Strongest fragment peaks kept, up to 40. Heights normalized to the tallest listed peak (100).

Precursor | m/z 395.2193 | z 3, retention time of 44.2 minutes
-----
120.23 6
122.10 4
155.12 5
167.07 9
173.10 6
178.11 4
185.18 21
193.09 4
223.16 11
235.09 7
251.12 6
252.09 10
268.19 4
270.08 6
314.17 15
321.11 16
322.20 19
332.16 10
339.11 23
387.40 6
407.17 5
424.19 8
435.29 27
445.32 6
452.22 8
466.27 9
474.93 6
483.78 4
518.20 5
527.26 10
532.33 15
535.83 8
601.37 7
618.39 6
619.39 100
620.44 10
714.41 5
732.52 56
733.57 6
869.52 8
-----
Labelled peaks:
- y1, 185.18
- y2, 332.16
- y3, 445.32
- y3++, 223.16
- y4, 532.33
- y5, 619.39
- y6, 732.52
- y7, 869.52
- y7++, 435.29
- y9++, 535.83
- b4, 452.22
- y2-H2O, 314.17
- y5-H2O, 601.37
- y6-H2O, 714.41
- a2, 173.10
- a4, 424.19
- y1-H2O or y2++, 167.07
- y9-NH3++ or y9-H2O++, 527.26
- Imm-F, 120.23
- y5 M+1, 620.44
- y6 M+1, 733.57
Assignment: LSNHISSLFR(+10) (high)
Calculated monoisotopic mass: 1182.6385 Da; Mass error: -2.0 ppm; Matched intensity: 70%; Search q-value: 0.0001; From protein: Glucose-6-phosphate 1-dehydrogenase (G6PD, P11413); Protein positions: 183-192; Observed mass: 1182.636 Da; Stretches of unproven order: S2-N3

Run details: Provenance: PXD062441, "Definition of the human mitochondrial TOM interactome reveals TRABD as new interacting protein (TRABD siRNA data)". Material from Homo sapiens was analysed. The protein sample was treated with trypsin for digestion. Fragmentation was carried out by HCD, with Orbitrap Ascend as the instrument. Fragment tolerance: 0.5 m/z.